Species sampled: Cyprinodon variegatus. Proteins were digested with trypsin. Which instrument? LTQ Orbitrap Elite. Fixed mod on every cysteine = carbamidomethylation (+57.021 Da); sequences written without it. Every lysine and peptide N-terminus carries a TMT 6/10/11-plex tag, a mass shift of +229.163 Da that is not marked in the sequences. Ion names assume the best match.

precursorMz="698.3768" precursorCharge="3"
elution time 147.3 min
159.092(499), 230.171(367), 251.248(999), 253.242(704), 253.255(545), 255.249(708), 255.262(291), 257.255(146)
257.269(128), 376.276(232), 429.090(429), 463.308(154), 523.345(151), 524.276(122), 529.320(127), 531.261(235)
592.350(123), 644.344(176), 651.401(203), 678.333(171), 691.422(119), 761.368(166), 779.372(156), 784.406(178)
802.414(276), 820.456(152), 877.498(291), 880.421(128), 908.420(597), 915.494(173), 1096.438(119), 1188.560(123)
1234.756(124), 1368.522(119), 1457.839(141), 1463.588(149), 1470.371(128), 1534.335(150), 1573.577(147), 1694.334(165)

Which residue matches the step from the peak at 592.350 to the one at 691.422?
Difference 99.072, in line with valine (V) (residue mass 99.068).

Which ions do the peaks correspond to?
159.09 [immonium W], 230.17 [intact tag], 376.28 [y1], 463.31 [y2], 529.32 [b3], 592.35 [y3], 644.34 [b4], 691.42 [y4], 784.41 [b6-H2O], 802.41 [b6], 820.46 [y5], 915.49 [b7]

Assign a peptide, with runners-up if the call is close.
DLAN(+0.98)GTLTWAEVESK
Confidence: secure, 99%

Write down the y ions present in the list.
y1, y2, y3, y4 and y5.

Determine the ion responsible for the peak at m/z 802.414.
It is b6 at m/z 802.414: the first 6 residues (DLANGT), charge 1+.

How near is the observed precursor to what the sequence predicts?
m/z calculated: 698.3771. Resulting error: -0.4 ppm.